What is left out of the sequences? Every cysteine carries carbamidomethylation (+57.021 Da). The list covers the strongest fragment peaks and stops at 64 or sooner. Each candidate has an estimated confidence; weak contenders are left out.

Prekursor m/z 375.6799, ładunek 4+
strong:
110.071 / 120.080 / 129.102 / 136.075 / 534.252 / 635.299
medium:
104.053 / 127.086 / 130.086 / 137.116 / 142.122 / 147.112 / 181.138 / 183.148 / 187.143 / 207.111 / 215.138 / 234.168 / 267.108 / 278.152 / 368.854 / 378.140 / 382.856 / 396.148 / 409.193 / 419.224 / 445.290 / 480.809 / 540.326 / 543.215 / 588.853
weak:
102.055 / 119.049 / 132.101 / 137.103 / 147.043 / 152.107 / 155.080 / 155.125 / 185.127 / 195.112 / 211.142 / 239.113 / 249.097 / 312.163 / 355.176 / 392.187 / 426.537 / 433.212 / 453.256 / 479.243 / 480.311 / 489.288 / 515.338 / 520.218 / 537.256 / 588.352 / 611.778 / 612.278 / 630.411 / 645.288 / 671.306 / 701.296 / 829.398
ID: HEEFKKYEMMK
Confidence: 0.99
Also possible: none
PTMs: none | Mass error: -2.9 ppm | Explained intensity: 56% | Backbone bonds with an ion: 8 of 10 | Protein match: Nucleobindin-2 (NUCB2, P80303) | Residues: 174-184 | Residues whose order the peaks leave open: H1-E2, Y7-E8
Peak labels:
| m/z | ion |
|---|---|
| 102.06 | imm E |
| 104.05 | imm M |
| 110.07 | imm H |
| 120.08 | imm F |
| 129.10 | y1-H2O |
| 130.09 | y1-NH3 |
| 136.08 | imm Y |
| 147.11 | y1 |
| 239.11 | a2 |
| 249.10 | b2-H2O |
| 267.11 | b2 |
| 278.15 | y2 |
| 368.85 | y8+++ |
| 378.14 | b3-H2O |
| 396.15 | b3 |
| 409.19 | y3 |
| 479.24 | y7++ |
| 520.22 | y4-H2O |
| 534.25 | int EEFK |
| 537.26 | b8-H2O++ |
| 543.22 | b4 |
| 611.78 | b9++ |
| 671.31 | b5 |
| 701.30 | y5 |
| 829.40 | y6 |

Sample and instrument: organism=Homo sapiens. The sample: extract: whole proteome; method: triplex SILAC (light/medium/heavy), basic reversed-phase fractionation, Q Exactive; silac mix: light lenalidomide 1 uM, medium lenalidomide 10 uM, heavy DMSO; fraction: 21. Enzyme used for proteolysis: trypsin. For these spectra the fragmentation method was HCD.